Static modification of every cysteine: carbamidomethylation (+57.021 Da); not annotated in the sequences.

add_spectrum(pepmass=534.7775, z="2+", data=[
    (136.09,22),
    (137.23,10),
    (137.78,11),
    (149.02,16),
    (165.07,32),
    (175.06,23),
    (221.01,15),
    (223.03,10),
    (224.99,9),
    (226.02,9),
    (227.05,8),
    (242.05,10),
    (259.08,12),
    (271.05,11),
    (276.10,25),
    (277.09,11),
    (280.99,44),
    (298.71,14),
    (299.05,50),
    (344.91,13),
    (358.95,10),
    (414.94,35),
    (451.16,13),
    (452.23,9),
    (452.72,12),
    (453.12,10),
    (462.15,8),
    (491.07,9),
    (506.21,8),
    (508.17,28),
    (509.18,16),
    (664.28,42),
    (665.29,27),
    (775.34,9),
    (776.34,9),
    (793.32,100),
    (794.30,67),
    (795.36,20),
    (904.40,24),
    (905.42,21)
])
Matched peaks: y1 (175.06), y3 (451.16), y4 (508.17), y6 (664.28), y7 (793.32), b2 (276.10), b4 (462.15), y2-NH3 (271.05), y7-H2O (775.34), y7-NH3 (776.34), y8-NH3 (904.40), b2-NH3 (259.08), immonium Y (136.09)
Peptide: FQEGVGYLR [0.99]
Elemental formula: C49H73N13O14
Error: +0.4 ppm
Matched intensity: 39%
Backbone bonds with an ion: 6 of 8
Protein: Tetratricopeptide TPR_2 (Tery_3239, Q10ZH0)
Protein positions: 86-94
Protein's organism: Trichodesmium erythraeum

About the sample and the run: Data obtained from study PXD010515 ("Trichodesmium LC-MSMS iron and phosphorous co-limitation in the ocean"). The origin of the sample is Trichodesmium erythraeum IMS101. Experimental condition: strain: IMS101. The digest was prepared with trypsin. These spectra were measured on Orbitrap Fusion. The fragment scans are low resolution (about ±0.5 m/z).